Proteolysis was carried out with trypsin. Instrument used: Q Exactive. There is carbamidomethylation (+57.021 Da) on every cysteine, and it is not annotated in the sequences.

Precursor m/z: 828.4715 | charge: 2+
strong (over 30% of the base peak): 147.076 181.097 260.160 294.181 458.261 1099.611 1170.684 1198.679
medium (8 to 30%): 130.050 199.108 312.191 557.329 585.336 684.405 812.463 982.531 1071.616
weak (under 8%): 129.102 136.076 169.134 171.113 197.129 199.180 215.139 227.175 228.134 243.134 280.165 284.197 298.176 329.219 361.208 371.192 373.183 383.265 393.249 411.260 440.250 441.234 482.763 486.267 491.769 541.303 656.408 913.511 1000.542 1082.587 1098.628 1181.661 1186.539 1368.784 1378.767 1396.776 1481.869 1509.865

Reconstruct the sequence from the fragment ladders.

Precursor record: m/z 828.4715 | charge 2+ | neutral mass 1654.928 Da.

y ladder, starting at 19.018 for water plus a proton, read from the C-terminus:
y1 147.076: +128.058 = Q
y2 260.160: +113.084 = L/I
y3 361.208: +101.048 = T
y4 458.261: +97.053 = P
y5 557.329: +99.068 = V
MH+ minus the last y ion: 1098.61 = a gap, left open

b-ion ladder, read starting at the N-terminus, from a single proton (1.007):
b(n) 373.183: +372.176 = a mass that would fit W + W
b(n) 486.267: +113.084 = L/I
b(n) 585.336: +99.069 = V
b(n) 684.405: +99.069 = V
b(n) 812.463: +128.058 = Q
b(n) 913.511: +101.048 = T
b(n) 1000.542: +87.031 = S
b(n) 1099.611: +99.069 = V
b(n) 1198.679: +99.068 = V
b(n) 1396.776: +198.097 = a gap, perhaps P + T
b(n) 1509.865: +113.089 = L/I
Step from the last b ion to MH+ less water: 128.06 = Q

These steps get as far as [372.176]LVVQTSVVPTLQ, leaving the gaps open. Any L could be I.

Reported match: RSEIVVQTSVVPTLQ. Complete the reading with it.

372.176: RSE, 372.176 by calculation
Its calculated mass is 1654.925 Da, and the precursor gives 1654.928.

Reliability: very high, 99%
Ion assignments:
130.05  y1-NH3
147.08  y1
169.13  internal VP-CO
171.11  internal PT-CO
181.10  internal PT-H2O
197.13  internal VP
199.11  internal PT
215.14  internal TL
228.13  internal VQ
243.13  y2-NH3
260.16  y2
280.17  internal VPT-H2O
294.18  internal PTL-H2O
298.18  internal VPT
312.19  internal PTL
361.21  y3
373.18  b3
411.26  internal VPTL
440.25  y4-H2O
441.23  y4-NH3
458.26  y4
486.27  b4
491.77  b9-H2O^2
541.30  b10-H2O^2
557.33  y5
585.34  b5
656.41  a6
684.41  b6
812.46  b7
913.51  b8
982.53  b9-H2O
1000.54  b9
1071.62  a10
1082.59  b10-NH3
1099.61  b10
1170.68  a11
1181.66  b11-NH3
1198.68  b11
1368.78  a13
1378.77  b13-H2O
1396.78  b13
1481.87  a14
1509.87  b14